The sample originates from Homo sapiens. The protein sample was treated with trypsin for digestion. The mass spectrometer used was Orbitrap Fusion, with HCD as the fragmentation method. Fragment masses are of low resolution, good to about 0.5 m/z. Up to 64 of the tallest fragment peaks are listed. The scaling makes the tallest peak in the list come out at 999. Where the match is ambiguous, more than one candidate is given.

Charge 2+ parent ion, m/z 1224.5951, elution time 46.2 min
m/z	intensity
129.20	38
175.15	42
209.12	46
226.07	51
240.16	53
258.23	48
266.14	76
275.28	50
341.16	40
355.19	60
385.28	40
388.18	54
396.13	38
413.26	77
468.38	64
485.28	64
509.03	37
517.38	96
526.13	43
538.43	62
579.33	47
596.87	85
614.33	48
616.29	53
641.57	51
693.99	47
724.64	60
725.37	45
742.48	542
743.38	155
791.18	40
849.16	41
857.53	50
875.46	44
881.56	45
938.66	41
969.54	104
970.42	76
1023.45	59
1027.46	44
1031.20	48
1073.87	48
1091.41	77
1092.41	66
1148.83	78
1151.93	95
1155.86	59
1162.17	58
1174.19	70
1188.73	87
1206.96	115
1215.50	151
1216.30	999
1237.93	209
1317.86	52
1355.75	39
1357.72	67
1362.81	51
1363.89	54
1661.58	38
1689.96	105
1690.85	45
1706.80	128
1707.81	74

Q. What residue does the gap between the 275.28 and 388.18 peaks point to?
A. The observed gap, 112.90, agrees with the residue mass of leucine or isoleucine (L/I), 113.08.

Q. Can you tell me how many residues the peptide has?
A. Length: 21 residues.

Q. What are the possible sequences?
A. QHFISFDTDRSGTVDPQELQK
Confidence: firm

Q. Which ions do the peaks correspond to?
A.
y2	275.28
y3	388.18
y4	517.38
y6	742.48
y12	1357.72
b2	266.14
b3	413.26
b4	526.13
b7	875.46
b9	1091.41
b15	1706.80
y1-H2O	129.20
y2-NH3	258.23
y6-NH3	725.37
y8-H2O	938.66
b3-NH3	396.13
b15-NH3	1689.96
a3	385.28
b20²⁺ or y20-H2O²⁺	1151.93
prec-H2O²⁺	1215.50
b9 iso1	1092.41
b15-NH3 iso1	1690.85
b15 iso1	1707.81

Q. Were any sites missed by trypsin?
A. Total missed: 1 (after R10).

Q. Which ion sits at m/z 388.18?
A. The peak at m/z 388.18 comes from y3, that is, the last 3 residues (LQK), charge 1+.

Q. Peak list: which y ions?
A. y2, y3, y4, y6 and y12.

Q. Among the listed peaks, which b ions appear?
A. b2, b3, b4, b7, b9 and b15.